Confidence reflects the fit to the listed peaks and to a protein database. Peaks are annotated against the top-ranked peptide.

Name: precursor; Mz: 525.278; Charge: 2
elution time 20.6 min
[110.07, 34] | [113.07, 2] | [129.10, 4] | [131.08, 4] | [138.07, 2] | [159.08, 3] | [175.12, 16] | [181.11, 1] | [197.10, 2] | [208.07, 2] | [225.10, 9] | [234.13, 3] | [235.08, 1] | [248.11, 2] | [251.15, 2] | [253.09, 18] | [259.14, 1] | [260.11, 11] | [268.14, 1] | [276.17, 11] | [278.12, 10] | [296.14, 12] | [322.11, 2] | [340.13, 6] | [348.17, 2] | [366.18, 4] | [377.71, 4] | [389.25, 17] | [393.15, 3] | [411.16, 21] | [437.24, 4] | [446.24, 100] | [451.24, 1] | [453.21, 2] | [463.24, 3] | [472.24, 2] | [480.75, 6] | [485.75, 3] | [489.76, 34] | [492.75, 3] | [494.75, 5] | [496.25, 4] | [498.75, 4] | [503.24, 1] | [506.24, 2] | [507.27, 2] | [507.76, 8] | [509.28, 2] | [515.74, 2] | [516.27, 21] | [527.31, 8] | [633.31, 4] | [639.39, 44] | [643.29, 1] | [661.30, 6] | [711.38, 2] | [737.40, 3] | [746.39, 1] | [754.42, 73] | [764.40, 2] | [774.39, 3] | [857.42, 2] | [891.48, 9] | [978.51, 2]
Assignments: 110.07: Imm-H | 131.08: a2 | 159.08: b2 | 175.12: y1 | 197.10: SH-CO internal | 225.10: SH internal | 251.15: LH internal | 253.09: HD internal | 259.14: y2-NH3 | 268.14: a3 | 276.17: y2 | 278.12: b3-H2O | 296.14: b3 | 322.11: SHD-H2O internal | 340.13: SHD internal | 366.18: HDL internal | 377.71: y6^2 | 389.25: y3 | 393.15: b4-H2O | 411.16: b4 | 437.24: y7-H2O^2 | 446.24: y7^2 | 453.21: SHDL internal | 480.75: y8-H2O^2 | 489.76: y8^2 | 503.24: HDLH internal | 506.24: b5-H2O | 509.28: y4-NH3 | 516.27: precursor-H2O^2 | 633.31: a6 | 639.39: y5 | 643.29: b6-H2O | 661.30: b6 | 737.40: y6-NH3 | 746.39: a7 | 754.42: y6 | 774.39: b7 | 857.42: b8-H2O | 891.48: y7 | 978.51: y8
Match: ASHDLHLTR, probability 99%
Theoretical neutral mass: 1048.5414 Da; Matched intensity: 87%; Backbone bonds with an ion: 7 of 8; From protein: Elongation factor G (fusA, A0A0S3UJJ2); Location: 2-10; Species: Prevotella intermedia; Order not fixed by the main ion series: L5-H6

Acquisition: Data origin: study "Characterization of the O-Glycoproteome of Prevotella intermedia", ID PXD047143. Source species: Prevotella intermedia ATCC 25611 = DSM 20706. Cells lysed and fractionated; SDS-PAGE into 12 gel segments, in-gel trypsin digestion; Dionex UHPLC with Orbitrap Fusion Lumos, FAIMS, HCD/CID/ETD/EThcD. Proteolysis was carried out with trypsin. MS used: Orbitrap Fusion Lumos.